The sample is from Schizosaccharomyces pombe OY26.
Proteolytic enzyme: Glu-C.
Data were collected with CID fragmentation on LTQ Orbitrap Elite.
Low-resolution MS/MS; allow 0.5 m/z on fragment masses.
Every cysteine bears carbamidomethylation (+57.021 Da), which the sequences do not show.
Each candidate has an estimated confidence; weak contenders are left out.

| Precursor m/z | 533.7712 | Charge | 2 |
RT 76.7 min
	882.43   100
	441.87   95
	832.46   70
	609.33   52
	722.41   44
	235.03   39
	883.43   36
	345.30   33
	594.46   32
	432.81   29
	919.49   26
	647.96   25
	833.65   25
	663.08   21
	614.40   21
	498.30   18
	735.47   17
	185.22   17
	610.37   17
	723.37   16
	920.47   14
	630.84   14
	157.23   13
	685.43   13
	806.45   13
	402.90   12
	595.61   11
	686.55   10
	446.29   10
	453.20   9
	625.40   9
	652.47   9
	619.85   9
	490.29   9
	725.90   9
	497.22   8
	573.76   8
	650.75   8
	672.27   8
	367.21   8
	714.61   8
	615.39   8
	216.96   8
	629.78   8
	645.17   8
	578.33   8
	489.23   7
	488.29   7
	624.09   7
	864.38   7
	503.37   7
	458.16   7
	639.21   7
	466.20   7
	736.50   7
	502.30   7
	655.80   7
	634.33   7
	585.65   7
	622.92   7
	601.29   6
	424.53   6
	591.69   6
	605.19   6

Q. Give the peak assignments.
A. 235.03 y_2 +SE | 453.20 y_4 +AF | 609.33 y_5 +R | 722.41 y_6 +I | 882.43 y_7 +C | 441.87 y_7^2 | 498.30 y_8^2 +I | 185.22 b_2 +AI | 345.30 b_3 +C | 458.16 b_4 +I | 614.40 b_5 +R | 685.43 b_6 +A | 832.46 b_7 +F | 919.49 b_8 +S | 864.38 y_7-H2O | 489.23 y_8-H2O^2 | 157.23 a_2 | 610.37 y_5 13C | 615.39 b_5 13C | 723.37 y_6 13C | 833.65 b_7 13C | 883.43 y_7 13C | 920.47 b_8 13C

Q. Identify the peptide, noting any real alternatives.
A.
#1 AICIRAFSE [0.99]

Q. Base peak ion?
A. m/z 882.43 is y_7: the last 7 residues (CIRAFSE), charge 1+.